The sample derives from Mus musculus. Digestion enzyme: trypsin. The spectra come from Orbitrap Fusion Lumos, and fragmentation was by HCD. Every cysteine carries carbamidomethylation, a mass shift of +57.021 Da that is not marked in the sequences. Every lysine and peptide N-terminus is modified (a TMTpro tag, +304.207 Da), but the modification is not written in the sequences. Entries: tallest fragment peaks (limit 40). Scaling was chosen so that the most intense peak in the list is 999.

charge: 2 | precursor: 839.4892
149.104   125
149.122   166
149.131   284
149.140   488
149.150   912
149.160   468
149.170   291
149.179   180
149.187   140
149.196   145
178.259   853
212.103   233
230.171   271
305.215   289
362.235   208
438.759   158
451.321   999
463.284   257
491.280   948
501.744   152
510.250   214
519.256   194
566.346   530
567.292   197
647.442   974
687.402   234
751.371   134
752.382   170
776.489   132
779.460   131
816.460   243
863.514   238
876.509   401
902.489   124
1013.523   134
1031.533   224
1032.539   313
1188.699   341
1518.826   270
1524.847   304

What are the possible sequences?
GEPVQSEPVK
Confidence: confident, 99%

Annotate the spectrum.
tag ion 305.22
b1 362.24
y1 451.32
a2 463.28
b2 491.28
y3 647.44
b4 687.40
y4 776.49
y5 863.51
b6 902.49
b7-H2O 1013.52
b7 1031.53

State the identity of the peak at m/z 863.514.
m/z 863.514 is assigned as y5, that is, the last 5 residues (SEPVK), charge 1+.

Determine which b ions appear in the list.
b1, b2, b4, b6 and b7.

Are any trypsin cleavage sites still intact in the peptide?
Zero missed sites.